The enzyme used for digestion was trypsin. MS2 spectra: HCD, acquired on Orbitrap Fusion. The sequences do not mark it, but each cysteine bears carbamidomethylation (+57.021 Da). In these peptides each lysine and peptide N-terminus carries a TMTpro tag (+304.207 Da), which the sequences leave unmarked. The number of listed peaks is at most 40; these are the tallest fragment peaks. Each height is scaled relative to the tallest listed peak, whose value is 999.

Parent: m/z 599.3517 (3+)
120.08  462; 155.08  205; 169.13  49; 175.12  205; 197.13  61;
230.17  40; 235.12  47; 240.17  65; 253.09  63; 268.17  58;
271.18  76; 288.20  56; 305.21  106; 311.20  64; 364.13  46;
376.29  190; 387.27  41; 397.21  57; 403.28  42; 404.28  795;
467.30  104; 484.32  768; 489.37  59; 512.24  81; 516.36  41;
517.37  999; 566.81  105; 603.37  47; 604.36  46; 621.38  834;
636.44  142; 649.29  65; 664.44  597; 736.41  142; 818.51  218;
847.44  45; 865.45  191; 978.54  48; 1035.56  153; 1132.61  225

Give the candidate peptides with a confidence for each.
- VLFPGIEDHPVLR (prob. 0.99)

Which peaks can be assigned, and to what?
120.08 imm. F
155.08 internal PG
169.13 internal PV-CO
175.12 y1
197.13 internal PV
235.12 internal HP
253.09 internal DH
268.17 internal PGI
271.18 y2-NH3
288.20 y2
305.21 whole tag
311.20 y5(2+)
376.29 a1
387.27 y3
397.21 internal PGIE
404.28 b1
467.30 y4-NH3
484.32 y4
489.37 a2
512.24 internal PGIED
517.37 b2
566.81 y10(2+)
604.36 y5-NH3
621.38 y5
636.44 a3
649.29 internal PGIEDH
664.44 b3
736.41 y6
818.51 b5
847.44 y7-H2O
865.45 y7
978.54 y8
1035.56 y9
1132.61 y10

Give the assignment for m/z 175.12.
m/z 175.12: y1, the last residue (R), charge 1+.